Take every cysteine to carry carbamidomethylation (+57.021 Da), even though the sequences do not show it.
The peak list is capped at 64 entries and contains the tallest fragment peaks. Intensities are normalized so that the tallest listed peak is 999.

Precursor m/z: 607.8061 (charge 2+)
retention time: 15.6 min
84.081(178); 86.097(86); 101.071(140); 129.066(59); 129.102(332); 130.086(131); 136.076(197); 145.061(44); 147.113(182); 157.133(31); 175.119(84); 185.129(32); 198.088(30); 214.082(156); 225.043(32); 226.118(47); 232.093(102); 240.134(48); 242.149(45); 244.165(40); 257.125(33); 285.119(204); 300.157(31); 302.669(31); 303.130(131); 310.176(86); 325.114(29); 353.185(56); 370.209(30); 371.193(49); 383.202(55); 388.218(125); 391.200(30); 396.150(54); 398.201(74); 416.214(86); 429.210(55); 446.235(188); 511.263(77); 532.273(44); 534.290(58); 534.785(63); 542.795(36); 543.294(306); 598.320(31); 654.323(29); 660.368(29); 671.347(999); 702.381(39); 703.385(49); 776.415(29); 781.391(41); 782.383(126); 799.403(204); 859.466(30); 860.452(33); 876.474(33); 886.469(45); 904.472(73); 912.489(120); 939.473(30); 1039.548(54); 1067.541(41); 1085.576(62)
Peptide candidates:
1. SGSALQPQPSSR | 90%
Monoisotopic mass: 1213.6051 Da; Precursor mass error: -6.1 ppm; Share of listed intensity explained: 53%; Cleavages seen: 7 of 11; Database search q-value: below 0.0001; Protein match: Coronin (EmuJ_001056750, A0A068YDK1); Observed mass: 1213.598 Da; Residues the ladder does not order: S1-G2, P7-Q8, P9-S11
Identified fragments: 671.347: y6+ | 799.403: y7+ | 285.119: b4-H2O+ | 446.235: y4+ | 214.082: b3-H2O+ | 101.071: imm. Q | 303.130: b4+ | 782.383: y7-NH3+ | 388.218: a5+ | 912.489: y8+ | 232.093: b3+ | 416.214: b5+ | 86.097: imm. L/I | 175.119: y1+ | 398.201: b5-H2O+ | 429.210: y4-NH3+ | 226.118: QP internal | 242.149: LQ internal | 145.061: b2+ | 781.391: y7-H2O+ | 185.129: AL internal | 157.133: AL-CO internal | 391.200: y7-H2O++ | 654.323: y6-NH3+

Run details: In terms of species, the sample is from Echinococcus multilocularis. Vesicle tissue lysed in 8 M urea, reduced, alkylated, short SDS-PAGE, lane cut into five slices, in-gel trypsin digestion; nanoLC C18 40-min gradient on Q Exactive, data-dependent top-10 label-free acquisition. Sample details: material: metacestode vesicle tissue; method: nanoLC C18, Q Exactive, data-dependent label-free. The peptides come from proteins digested with trypsin. Fragmentation was done with HCD.